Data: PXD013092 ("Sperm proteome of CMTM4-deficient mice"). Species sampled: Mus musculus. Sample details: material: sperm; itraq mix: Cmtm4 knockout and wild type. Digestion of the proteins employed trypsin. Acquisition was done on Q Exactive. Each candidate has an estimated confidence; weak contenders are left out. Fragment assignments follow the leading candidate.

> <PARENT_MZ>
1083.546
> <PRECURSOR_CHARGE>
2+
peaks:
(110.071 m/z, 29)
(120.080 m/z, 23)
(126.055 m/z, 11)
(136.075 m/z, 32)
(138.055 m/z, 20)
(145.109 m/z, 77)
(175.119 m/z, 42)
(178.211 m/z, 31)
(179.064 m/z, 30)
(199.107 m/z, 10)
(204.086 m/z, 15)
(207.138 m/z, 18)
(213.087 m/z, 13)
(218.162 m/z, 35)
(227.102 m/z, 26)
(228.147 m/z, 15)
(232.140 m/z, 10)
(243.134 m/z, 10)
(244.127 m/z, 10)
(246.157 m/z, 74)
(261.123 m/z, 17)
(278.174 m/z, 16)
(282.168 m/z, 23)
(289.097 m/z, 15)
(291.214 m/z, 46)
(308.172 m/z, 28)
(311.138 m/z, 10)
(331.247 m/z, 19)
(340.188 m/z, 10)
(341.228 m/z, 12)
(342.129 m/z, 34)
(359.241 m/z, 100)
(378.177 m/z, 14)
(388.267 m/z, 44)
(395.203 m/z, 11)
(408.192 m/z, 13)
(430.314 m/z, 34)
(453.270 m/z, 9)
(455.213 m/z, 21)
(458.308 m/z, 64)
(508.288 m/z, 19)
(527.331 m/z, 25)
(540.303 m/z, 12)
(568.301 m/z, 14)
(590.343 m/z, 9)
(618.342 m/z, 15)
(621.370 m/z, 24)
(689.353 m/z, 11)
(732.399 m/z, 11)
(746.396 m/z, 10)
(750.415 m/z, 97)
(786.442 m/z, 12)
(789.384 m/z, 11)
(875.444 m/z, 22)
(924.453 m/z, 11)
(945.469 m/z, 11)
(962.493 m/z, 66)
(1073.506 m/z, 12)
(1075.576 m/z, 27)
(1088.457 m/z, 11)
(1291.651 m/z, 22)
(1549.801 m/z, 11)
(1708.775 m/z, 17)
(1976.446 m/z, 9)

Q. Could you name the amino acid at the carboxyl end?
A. Arginine, written R.

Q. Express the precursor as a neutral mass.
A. (m/z − 1.00728) × 2 = 2165.077 Da.

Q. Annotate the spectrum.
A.
175.12 y1+
232.14 y2+
395.20 y3+
508.29 y4+
621.37 y5+
750.42 y6+
962.49 y8+
1075.58 y9+
1291.65 y11+
1708.78 y14+
246.16 b1+
359.24 b2+
458.31 b3+
618.34 b4+
746.40 b5+
875.44 b6+
378.18 y3-NH3+
732.40 y6-H2O+
945.47 y8-NH3+
341.23 b2-H2O+
1073.51 b8-H2O+
218.16 a1+
331.25 a2+
430.31 a3+
590.34 a4+
213.09 PD internal
243.13 EL internal
289.10 C[+57.0215]Q internal
340.19 ELP internal
342.13 PDE internal
455.21 ELPD internal
568.30 PDELL internal
136.08 immonium Y
145.11 whole tag

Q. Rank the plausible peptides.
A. [+144.1021]-TIVC[+57.0215]QESELPDELLYGR
Assignment confidence: 99%
Also possible: none

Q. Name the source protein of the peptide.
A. LanC-like protein 2 (Lancl2, Q9JJK2), residues 184 to 200.

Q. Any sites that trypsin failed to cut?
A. The peptide contains none.